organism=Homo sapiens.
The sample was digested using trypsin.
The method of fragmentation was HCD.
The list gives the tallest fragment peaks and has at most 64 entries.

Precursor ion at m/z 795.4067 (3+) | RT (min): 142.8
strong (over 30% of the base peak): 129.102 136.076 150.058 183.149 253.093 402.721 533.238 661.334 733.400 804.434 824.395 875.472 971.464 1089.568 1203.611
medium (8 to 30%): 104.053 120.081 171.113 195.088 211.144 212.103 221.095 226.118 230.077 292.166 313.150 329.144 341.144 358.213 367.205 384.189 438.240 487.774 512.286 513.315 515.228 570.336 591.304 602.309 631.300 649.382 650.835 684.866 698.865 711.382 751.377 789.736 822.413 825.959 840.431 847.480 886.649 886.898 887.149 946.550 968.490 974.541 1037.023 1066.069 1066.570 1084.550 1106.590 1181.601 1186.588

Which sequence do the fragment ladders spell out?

Neutral precursor mass: 2383.198 Da, from m/z 795.4067 at charge 3+.

y ions: C-terminus first, starting mass water plus a proton (19.018):
y1 150.058: +131.040 = M
y2 221.095: +71.037 = A
y ion 533.238: +312.143 = unidentified residues
y ion 661.334: +128.096 = K
y ion 824.395: +163.061 = Y
y ion 971.464: +147.069 = F
y ion 1084.550: +113.086 = L/I
y ion 1181.601: +97.051 = P
What is left from the last y ion to MH+: 1202.60 = unidentified residues

Starting from a proton (1.007), the b series reads from the N-terminus:
b ion 513.315: +512.308 = unidentified residues
b ion 570.336: +57.021 = G
b ion 733.400: +163.064 = Y
b ion 804.434: +71.034 = A
b ion 875.472: +71.038 = A
b ion 974.541: +99.069 = V
b ion 1089.568: +115.027 = D
b ion 1203.611: +114.043 = N

Combined: [512.308]GYAAVDNPLFYK[312.143]AM. These steps give only the mass of each gap. Any L could be I.

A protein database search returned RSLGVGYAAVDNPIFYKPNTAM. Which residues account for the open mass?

512.308 = RSLGV (calculated 512.307)
312.143 = PNT (calculated 312.143)
Its calculated mass is 2383.199 Da, and the precursor gives 2383.198.

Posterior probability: 99%
Identified fragments: 104.053 (Imm-M) | 120.081 (Imm-F) | 136.076 (Imm-Y) | 150.058 (y1) | 171.113 (internal LG) | 183.149 (internal PI-CO) | 211.144 (internal PI) | 212.103 (internal NP) | 221.095 (y2) | 230.077 (internal DN) | 292.166 (internal YK) | 313.150 (internal PNT) | 329.144 (internal VDN) | 358.213 (internal PIF) | 367.205 (b7 2+) | 384.189 (internal PNTA) | 402.721 (b8 2+) | 438.240 (b9 2+) | 487.774 (b10 2+) | 513.315 (b5) | 515.228 (y5-H2O) | 533.238 (y5) | 570.336 (b6) | 591.304 (y10 2+) | 602.309 (b12 2+) | 650.835 (b13 2+) | 661.334 (y6) | 698.865 (b14-NH3 2+) | 733.400 (b7) | 789.736 (precursor-NH3 3+) | 804.434 (b8) | 824.395 (y7) | 847.480 (a9) | 875.472 (b9) | 946.550 (a10) | 971.464 (y8) | 974.541 (b10) | 1084.550 (y9) | 1089.568 (b11) | 1181.601 (y10) | 1186.588 (b12-NH3) | 1203.611 (b12)